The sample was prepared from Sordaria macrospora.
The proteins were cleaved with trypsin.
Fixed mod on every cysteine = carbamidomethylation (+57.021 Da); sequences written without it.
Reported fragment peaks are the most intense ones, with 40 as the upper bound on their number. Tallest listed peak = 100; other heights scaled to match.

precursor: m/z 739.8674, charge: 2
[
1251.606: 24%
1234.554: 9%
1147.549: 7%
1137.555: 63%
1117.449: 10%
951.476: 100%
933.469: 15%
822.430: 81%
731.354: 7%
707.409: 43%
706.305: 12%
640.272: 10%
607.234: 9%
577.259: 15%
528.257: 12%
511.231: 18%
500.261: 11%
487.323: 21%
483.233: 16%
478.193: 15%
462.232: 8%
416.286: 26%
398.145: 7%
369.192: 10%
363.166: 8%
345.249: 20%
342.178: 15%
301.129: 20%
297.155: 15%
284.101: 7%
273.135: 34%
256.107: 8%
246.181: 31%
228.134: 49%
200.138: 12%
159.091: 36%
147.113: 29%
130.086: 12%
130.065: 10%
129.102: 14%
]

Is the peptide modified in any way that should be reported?
No, there is none to report.

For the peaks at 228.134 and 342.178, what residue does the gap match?
The gap amounts to 114.044; the matching residue is asparagine (N) at residue mass 114.043.

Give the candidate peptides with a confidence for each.
1. GGINWEDGYAAVVK (99%)

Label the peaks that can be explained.
y(1)	147.113
y(2)	246.181
y(3)	345.249
y(4)	416.286
y(5)	487.323
y(7)	707.409
y(8)	822.430
y(9)	951.476
y(10)	1137.555
y(11)	1251.606
b(3)	228.134
b(4)	342.178
b(5)	528.257
y(1)-H2O	129.102
y(1)-NH3	130.086
y(9)-H2O	933.469
b(5)-NH3	511.231
b(6)-NH3	640.272
b(11)-NH3	1117.449
a(3)	200.138
a(5)	500.261
parent-NH3^2	731.354
NW-CO internal	273.135
NW internal	301.129
GYAA internal	363.166
imm W	159.091

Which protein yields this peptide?
Glycoside hydrolase family 92 protein (SMACR_00804, A0A8S8ZV75), residues 433 to 446.

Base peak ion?
m/z 951.476 represents y(9), namely the last 9 residues (EDGYAAVVK), charge 1+.

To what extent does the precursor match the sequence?
Calculated m/z 739.8673 implies an error of +0.1 ppm.

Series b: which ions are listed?
b3, b4 and b5.